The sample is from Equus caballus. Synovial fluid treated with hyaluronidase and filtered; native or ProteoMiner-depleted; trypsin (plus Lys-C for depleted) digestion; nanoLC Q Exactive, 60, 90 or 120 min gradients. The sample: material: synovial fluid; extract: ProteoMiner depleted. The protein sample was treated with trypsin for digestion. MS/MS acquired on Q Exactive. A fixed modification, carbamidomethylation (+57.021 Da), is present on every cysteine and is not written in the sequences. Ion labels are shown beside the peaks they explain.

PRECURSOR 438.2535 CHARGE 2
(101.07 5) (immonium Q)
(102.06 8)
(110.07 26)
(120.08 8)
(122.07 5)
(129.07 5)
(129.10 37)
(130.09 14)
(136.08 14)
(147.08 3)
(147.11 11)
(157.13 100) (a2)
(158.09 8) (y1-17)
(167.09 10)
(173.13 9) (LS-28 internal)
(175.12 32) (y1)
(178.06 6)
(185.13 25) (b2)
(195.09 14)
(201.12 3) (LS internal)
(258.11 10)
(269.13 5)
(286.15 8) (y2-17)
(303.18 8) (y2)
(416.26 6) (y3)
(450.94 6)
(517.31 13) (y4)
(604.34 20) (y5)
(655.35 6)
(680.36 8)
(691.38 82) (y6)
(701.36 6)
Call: ALSSTIQR
Certainty: confident
Competing matches: none close
PTMs: none
Formula: C36H66N12O13
Error: +6.0 ppm
Share of listed intensity explained: 61%
Backbone bonds with an ion: 6 of 7
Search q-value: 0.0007
Source protein: Methanethiol oxidase (SELENBP1, F7CI32)
Residues: 384-391
Termini: one end was not made by the enzyme
Order not shown by the fragments: A1-L2